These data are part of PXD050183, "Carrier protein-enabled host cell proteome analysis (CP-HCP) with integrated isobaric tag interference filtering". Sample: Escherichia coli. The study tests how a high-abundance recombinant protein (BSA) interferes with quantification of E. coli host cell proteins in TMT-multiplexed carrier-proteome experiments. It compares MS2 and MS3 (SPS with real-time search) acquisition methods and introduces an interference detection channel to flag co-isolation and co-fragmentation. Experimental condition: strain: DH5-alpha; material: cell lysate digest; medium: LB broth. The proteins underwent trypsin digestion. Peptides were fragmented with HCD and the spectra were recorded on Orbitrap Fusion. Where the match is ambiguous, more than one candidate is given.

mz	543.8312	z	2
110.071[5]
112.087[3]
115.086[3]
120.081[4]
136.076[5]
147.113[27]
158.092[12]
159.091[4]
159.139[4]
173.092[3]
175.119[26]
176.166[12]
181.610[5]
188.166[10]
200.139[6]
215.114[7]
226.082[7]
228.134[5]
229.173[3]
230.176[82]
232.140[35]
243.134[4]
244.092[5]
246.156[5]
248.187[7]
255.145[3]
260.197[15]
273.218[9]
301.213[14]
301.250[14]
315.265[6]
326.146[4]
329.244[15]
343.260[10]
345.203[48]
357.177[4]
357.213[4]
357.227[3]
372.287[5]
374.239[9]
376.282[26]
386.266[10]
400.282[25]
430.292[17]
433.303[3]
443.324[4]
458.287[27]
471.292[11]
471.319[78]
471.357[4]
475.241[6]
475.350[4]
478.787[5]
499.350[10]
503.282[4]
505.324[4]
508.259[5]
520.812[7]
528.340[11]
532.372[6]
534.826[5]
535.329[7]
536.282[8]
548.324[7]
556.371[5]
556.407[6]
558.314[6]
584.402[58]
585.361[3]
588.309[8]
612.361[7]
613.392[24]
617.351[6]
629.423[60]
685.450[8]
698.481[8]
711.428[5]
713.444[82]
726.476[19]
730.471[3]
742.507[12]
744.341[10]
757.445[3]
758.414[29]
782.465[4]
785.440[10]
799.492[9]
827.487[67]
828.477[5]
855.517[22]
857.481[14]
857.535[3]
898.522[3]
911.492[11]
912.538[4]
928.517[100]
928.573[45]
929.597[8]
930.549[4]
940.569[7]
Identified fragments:
175.119	y1 +R
232.140	y2 +G
588.309	y6
758.414	y8 +GI
329.244	b1 +(tmt)-V
386.266	b2 +G
499.350	b3 +I
556.371	b4 +G
613.392	b5 +G
726.476	b6 +L
855.517	b7 +E
912.538	b8 +G
158.092	y1-NH3
215.114	y2-NH3
301.250	a1
471.357	a3
698.481	a6
534.826	precursor-H2O++
112.087	imm. R-NH3
535.329	precursor-H2O++ isotope
Candidate sequences: {"(tmt)-VGIGGLEGR": "confident"}
Monoisotopic mass: 1085.6396 Da | Precursor mass error: +7.6 ppm | Explained intensity: 19% | Bond coverage: 8 of 8 | Source protein: 5-oxoprolinase subunit C (pxpC, P75745) | Position in protein: 134-142 | Protein's organism: Escherichia coli | Order taken from the database: none